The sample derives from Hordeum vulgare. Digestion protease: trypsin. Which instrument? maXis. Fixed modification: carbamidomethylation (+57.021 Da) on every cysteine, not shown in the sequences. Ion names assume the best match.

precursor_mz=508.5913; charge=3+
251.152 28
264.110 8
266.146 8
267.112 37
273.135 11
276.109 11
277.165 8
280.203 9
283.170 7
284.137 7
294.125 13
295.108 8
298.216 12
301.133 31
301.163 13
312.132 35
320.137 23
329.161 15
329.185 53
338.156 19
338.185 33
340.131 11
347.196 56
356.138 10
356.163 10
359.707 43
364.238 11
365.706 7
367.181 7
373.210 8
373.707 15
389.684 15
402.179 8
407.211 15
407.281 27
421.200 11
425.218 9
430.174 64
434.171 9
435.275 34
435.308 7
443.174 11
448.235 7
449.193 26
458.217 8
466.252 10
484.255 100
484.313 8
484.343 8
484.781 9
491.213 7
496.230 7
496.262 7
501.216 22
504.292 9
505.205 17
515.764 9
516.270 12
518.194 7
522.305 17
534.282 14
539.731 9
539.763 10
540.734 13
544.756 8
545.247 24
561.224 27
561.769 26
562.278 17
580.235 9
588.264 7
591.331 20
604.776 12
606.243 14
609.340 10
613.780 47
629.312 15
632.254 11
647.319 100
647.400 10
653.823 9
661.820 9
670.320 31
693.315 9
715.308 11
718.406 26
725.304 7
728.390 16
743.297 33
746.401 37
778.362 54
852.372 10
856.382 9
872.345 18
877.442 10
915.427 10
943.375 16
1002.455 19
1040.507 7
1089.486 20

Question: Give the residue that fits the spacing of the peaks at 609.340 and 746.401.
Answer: Delta = 137.061; match: histidine (H) (residue mass 137.059).

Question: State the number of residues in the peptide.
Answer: 13 residues in total.

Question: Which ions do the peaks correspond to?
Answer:
y3 +EAK 347.196
y4 +H 484.255
y5 +Y 647.319
y6 +M 778.362
y6^2 389.684
y7 +H 915.427
y7^2 458.217
y8 +S 1002.455
y9 +S 1089.486
y9^2 545.247
y10^2 +H 613.780
y11^2 +L 670.320
b3 +ALL 298.216
b4 +H 435.275
b5 +S 522.305
b6 +S 609.340
b7 +H 746.401
b7^2 373.707
b8 +M 877.442
b9 +Y 1040.507
y3-18 329.185
y5-18 629.312
y10-18^2 604.776
b3-18 280.203
b5-18 504.292
b6-18 591.331
b7-18 728.390
a4 407.281
a7 718.406
int LH 251.152
int HE 267.112
int YH-28 273.135
int HSS-18 294.125
int YH 301.133
int HSS 312.132
int LHS 338.185
int LLH 364.238
int LHSS 425.218
int YHE 430.174
int SSHM 443.174
int HSSH 449.193
int YHEA 501.216

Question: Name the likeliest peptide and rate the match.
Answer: ALLHSSHMYHEAK 0.99

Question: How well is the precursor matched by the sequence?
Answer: The theoretical m/z is 508.5856, which gives an error of +11.1 ppm.